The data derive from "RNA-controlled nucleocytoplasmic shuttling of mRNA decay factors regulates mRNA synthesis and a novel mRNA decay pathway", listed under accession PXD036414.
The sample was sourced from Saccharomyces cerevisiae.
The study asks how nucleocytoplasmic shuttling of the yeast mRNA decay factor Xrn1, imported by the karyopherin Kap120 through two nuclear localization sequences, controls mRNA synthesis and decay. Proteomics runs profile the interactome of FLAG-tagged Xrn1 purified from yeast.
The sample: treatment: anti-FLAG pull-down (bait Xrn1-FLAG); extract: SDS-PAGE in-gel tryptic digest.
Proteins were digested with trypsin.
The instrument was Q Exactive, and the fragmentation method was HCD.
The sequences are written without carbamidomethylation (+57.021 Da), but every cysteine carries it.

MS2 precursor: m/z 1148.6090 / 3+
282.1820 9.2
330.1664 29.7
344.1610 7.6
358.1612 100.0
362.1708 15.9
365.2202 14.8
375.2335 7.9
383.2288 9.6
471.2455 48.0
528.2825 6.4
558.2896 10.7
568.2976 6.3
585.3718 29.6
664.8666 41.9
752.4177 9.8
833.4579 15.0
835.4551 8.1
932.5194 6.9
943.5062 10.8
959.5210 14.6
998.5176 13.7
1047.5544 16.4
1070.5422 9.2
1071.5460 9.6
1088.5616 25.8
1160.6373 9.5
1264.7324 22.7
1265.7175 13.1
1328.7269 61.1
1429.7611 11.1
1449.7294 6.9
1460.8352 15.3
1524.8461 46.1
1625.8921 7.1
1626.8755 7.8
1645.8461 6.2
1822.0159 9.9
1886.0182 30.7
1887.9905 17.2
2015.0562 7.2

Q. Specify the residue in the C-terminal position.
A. That is arginine (R).

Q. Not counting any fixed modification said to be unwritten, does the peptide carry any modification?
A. Yes, it is modified: acetylation on the N-terminus and oxidation on M26.

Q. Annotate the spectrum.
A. 375.2335 y3, 585.3718 y5, 833.4579 y7, 932.5194 y8, 1047.5544 y9, 1160.6373 y10, 1328.7269 y12, 664.8666 y12^2, 1524.8461 y14, 1625.8921 y15, 1886.0182 y17, 943.5062 y17^2, 2015.0562 y18, 358.1612 b3, 471.2455 b4, 568.2976 b5, 752.4177 b7, 1429.7611 b13, 1264.7324 y12-CH4SO, 1822.0159 y17-CH4SO, 835.4551 b8-H2O, 998.5176 b9-H2O, 330.1664 a3, 282.1820 internal PLA, 344.1610 internal PYT-H2O, 362.1708 internal PYT, 365.2202 internal PVPA, 383.2288 internal PLAT, 558.2896 internal PYTPV

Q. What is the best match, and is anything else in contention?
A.
1) [+42.0106]-SDLLPLATYSLNVEPYTPVPAIDVTM[+15.9949]PITVR (0.99)

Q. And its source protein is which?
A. Peptidyl-prolyl cis-trans isomerase (FPR3, P38911), residues 2 to 32.